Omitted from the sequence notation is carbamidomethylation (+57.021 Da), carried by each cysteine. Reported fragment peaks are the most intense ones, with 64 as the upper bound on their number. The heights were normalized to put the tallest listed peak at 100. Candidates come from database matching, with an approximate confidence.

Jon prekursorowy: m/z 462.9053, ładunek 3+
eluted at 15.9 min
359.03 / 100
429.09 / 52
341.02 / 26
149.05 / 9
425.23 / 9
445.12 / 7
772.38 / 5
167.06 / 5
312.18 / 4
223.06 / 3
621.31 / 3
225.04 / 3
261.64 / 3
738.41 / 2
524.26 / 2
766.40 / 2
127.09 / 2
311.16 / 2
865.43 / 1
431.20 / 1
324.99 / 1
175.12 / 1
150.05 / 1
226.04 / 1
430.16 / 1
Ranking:
1. RGGPGPPFPPDHR (prob. 90%)
Modifications: none
Theoretical neutral mass: 1385.6953 Da
Backbone bonds with an ion: 6 of 12
Measured neutral mass: 1385.694 Da
Stretches of unproven order: R1-G5, P7-F8, P10-D11
Peaks accounted for: y1 = 175.12, b6^2+ = 261.64, y5^2+ = 311.16, y2 = 312.18, b5 = 425.23, y4 = 524.26, y5 = 621.31, a8 = 738.41, b8 = 766.40, y7 = 865.43

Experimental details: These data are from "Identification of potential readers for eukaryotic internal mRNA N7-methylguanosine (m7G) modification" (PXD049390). Sampled organism(s): Homo sapiens. Sample details: strain: HepG2; material: cell lysate; extract: biotinylated RNA probe streptavidin pull-down; fraction: gel band 02. Digested with trypsin. Measured on Orbitrap Fusion Lumos.